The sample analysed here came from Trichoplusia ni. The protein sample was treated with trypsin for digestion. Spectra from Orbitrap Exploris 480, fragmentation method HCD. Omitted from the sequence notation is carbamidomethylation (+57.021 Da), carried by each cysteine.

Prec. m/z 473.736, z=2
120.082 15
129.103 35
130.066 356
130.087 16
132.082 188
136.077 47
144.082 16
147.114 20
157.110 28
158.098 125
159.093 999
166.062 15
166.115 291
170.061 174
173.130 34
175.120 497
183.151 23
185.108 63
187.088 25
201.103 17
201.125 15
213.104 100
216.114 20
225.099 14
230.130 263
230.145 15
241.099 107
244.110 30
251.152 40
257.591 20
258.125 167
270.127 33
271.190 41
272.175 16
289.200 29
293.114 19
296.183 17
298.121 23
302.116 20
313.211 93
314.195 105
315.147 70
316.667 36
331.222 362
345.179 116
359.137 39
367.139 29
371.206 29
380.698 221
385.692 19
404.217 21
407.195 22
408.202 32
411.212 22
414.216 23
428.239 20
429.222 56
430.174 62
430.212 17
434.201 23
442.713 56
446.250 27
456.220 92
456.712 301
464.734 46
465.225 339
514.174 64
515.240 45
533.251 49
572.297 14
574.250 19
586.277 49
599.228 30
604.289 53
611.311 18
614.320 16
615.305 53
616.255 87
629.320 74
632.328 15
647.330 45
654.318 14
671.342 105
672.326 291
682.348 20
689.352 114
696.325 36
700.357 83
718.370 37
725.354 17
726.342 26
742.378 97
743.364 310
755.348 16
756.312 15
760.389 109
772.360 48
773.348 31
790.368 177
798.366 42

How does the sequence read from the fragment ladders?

The neutral mass of the precursor (m/z 473.736, 2+) is 945.457 Da.

y ions: C-terminus first, starting mass water plus a proton (19.018):
y1 175.120: +156.102 = R
y2 331.222: +156.102 = R
y3 446.250: +115.028 = D
y4 632.328: +186.078 = W
y5 689.352: +57.024 = G
y6 760.389: +71.037 = A
What remains between the final y ion and the whole peptide (MH+)? 186.08 = W

b-ion ladder, read starting at the N-terminus, from a single proton (1.007):
b2 258.125: +257.118 = a gap that may be A + W, or E + K, or E + Q (this step gives no order)
b3 315.147: +57.022 = G
b5 616.255: +301.108 = a gap that may be D + W (this step gives no order)
b6 772.360: +156.105 = R
Last b ion to whole peptide (MH+, less water): 156.09 = R

Spectrum assigned to WAGWDRR (calc. 945.457 Da).

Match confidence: high
Annotation:
157.110	y1-H2O
159.093	immonium W
175.120	y1
216.114	int GW-CO
230.130	a2
244.110	int GW
258.125	b2
302.116	int WD
313.211	y2-H2O
314.195	y2-NH3
315.147	b3
316.667	y4^2+
331.222	y2
345.179	y5^2+
359.137	int GWD
380.698	y6^2+
428.239	y3-H2O
429.222	y3-NH3
430.174	int AGWD
446.250	y3
464.734	precursor-H2O^2+
465.225	precursor-NH3^2+
515.240	int GWDR
614.320	y4-H2O
615.305	y4-NH3
616.255	b5
632.328	y4
671.342	y5-H2O
672.326	y5-NH3
689.352	y5
742.378	y6-H2O
743.364	y6-NH3
760.389	y6
772.360	b6